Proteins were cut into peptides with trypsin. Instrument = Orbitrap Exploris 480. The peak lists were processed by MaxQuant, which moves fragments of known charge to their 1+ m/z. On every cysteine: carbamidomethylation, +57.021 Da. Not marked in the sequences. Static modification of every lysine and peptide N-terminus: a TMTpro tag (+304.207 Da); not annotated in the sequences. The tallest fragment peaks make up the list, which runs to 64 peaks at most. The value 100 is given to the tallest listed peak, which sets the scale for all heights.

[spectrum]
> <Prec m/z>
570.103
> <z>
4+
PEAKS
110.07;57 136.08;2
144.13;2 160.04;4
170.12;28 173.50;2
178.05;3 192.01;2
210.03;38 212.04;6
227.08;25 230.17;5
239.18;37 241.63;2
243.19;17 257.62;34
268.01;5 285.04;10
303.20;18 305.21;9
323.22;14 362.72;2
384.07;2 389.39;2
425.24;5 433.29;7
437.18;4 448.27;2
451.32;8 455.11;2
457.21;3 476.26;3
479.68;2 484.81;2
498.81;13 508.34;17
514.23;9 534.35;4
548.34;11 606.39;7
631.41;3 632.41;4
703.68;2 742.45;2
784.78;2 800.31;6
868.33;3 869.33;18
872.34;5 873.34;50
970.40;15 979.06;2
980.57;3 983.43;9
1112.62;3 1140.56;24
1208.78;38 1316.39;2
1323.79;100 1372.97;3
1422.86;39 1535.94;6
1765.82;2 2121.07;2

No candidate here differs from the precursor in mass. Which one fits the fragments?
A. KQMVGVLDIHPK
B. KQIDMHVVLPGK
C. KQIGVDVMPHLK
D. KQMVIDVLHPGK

Candidate D. Matched b and y ions stand at 4 for A, 4 for B, 2 for C and 11 for D.

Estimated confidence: 0.99
Fragment matches: 110.07 is immonium H, 303.20 is y3²⁺, 305.21 is whole tag, 433.29 is b2²⁺, 451.32 is y1, 498.81 is b3²⁺, 508.34 is y2, 548.34 is b4²⁺, 742.45 is y4, 1208.78 is b5, 1323.79 is b6, 1422.86 is b7, 1535.94 is b8